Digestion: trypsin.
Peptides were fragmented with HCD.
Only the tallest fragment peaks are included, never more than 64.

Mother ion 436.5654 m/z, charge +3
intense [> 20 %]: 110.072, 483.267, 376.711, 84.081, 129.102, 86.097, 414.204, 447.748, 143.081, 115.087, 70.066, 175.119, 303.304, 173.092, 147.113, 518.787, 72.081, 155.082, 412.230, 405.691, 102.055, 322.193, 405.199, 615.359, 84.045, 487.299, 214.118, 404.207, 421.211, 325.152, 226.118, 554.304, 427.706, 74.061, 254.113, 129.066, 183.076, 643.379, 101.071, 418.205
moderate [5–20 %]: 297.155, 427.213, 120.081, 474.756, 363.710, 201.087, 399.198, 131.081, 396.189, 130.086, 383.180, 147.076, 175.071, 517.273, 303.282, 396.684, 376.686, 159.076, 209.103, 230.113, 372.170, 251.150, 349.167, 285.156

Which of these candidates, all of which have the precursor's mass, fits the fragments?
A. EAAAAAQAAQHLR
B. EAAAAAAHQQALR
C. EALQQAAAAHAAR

Best fit: B
Matched b and y ions by option: 8 for A, 10 for B and 3 for C.

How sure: 99%
Explained peaks: 84.05: E-H2O immonium, 86.10: L/I immonium, 101.07: Q immonium, 102.06: a1, 110.07: H immonium, 115.09: int. AA-CO, 143.08: int. AA, 173.09: a2, 175.12: y1, 183.08: b2-H2O, 201.09: b2, 209.10: int. AH, 214.12: int. AAA, 254.11: b3-H2O, 285.16: int. AAAA, 325.15: b4-H2O, 376.71: y6 2+, 396.19: b5-H2O, 412.23: y7 2+, 447.75: y8 2+, 474.76: y9-NH3 2+, 483.27: y9 2+, 487.30: y4, 518.79: y10 2+, 554.30: y11 2+, 615.36: y5